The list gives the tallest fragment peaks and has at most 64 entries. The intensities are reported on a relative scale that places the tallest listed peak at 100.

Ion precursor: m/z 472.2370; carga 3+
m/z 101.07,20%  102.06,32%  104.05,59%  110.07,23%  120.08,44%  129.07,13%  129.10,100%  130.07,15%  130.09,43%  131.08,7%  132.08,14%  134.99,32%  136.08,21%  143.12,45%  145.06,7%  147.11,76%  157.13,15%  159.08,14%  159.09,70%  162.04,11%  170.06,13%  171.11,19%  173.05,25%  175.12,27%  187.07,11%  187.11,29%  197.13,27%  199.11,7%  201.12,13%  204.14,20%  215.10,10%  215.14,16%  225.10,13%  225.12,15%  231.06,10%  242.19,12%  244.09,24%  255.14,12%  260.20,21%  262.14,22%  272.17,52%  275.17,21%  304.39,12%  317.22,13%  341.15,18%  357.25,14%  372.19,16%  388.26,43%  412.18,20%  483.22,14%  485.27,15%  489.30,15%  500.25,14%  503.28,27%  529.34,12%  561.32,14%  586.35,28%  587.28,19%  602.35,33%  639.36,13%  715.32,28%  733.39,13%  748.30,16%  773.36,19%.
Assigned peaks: 129.10 = y1-H2O+; 147.11 = y1+; 104.05 = M immonium; 388.26 = y4+; 130.09 = y1-NH3+; 602.35 = y6+; 503.28 = y5+; 244.09 = internal DAG; 260.20 = y2+; 101.07 = Q immonium; 412.18 = b4+; 341.15 = internal PDQ; 485.27 = y5-H2O+; 483.22 = b5+; 317.22 = y3+; 733.39 = y7+; 242.19 = y2-H2O+
What it could be:
1. APDQAQAMVDAGLK (confident, 99%)
Calculated mass: 1413.6922 Da

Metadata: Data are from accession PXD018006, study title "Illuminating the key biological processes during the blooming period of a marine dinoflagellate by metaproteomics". The sample is from Prorocentrum donghaiense. The sample: material: cells (field phytoplankton); setting: coastal sea, dinoflagellate bloom area; extract: tryptic peptides, high-pH reversed-phase fraction. Enzymatic digestion was performed using trypsin. Mass spectrometer Q Exactive HF, fragmentation HCD.